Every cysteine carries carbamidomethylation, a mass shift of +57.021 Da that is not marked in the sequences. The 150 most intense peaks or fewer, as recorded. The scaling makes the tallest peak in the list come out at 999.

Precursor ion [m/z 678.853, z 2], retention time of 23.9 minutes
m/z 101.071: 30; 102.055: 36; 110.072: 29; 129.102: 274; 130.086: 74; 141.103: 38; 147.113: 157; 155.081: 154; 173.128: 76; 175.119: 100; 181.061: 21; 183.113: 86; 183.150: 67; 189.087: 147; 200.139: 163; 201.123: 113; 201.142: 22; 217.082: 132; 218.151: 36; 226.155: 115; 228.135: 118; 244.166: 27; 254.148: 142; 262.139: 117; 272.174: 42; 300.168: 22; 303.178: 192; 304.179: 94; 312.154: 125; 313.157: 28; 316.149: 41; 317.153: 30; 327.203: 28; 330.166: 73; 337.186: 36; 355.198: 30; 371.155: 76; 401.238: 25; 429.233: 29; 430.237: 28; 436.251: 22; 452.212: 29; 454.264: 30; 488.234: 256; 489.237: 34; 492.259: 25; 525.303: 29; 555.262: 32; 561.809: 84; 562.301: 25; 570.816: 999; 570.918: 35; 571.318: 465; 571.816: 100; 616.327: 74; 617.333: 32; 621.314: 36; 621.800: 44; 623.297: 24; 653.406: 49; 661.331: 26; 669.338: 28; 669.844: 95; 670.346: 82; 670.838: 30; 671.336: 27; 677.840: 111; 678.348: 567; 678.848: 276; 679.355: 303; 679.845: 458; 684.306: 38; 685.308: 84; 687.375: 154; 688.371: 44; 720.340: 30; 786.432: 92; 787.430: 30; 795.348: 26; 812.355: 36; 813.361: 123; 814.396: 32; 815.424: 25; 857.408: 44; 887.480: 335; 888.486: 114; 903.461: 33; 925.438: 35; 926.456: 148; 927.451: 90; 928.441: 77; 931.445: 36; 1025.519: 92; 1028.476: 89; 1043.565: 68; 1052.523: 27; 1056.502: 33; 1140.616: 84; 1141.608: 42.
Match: DTPGVTVAKPEDK [0.99]
Modified residues: none
Formula: C58H97N15O22
Theoretical neutral mass: 1355.6933 Da
Matched intensity: 55%
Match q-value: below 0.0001
Source protein: Short/branched chain specific acyl-CoA dehydrogenase, mitochondrial (A0A7M7G5K5)
Position in protein: 223-235
Species: Nasonia vitripennis
Order not shown by the fragments: D1-T2, V7-A8, P10-E11
Peak identities: immonium E at 102.055; y1-H2O at 129.102; y1-NH3 at 130.086; y1 at 147.113; int PG at 155.081; a2 at 189.087; int AK at 200.139; int AK iso1 at 201.142; b2 at 217.082; int KP at 226.155; int PGV at 254.148; y2 at 262.139; int KPE-H2O at 337.186; int KPE at 355.198; b4 at 371.155; b5-H2O at 452.212; int PGVTV at 454.264; y4 at 488.234; y4 iso1 at 489.237; int PGVTVA at 525.303; y11-H2O^2+ at 561.809; y11-NH3^2+ at 562.301; y11^2+ at 570.816; y11^2+ iso1 at 571.318; y11^2+ iso2 at 571.816; y5 at 616.327; y5 iso1 at 617.333; parent-H2O^2+ at 669.844; parent-H2O^2+ iso1 at 670.346; parent^2+ at 678.848; parent^2+ iso1 at 679.355; y7 at 786.432; y7 iso1 at 787.430; y8 at 887.480; y8 iso1 at 888.486; y10 at 1043.565; y11 at 1140.616
Probably mixed in: LSEVLQEHDQR/2 at m/z 677.34, with y1 at 175.119; b2 at 201.123; y2 at 303.178; b3 at 330.166; b4 at 429.233; y4 at 555.262; y5 at 684.306

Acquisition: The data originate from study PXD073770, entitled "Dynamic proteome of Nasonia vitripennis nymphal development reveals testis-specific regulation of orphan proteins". The sample analysed here came from Nasonia vitripennis. Proteolysis was carried out with trypsin. Which instrument? Q Exactive HF.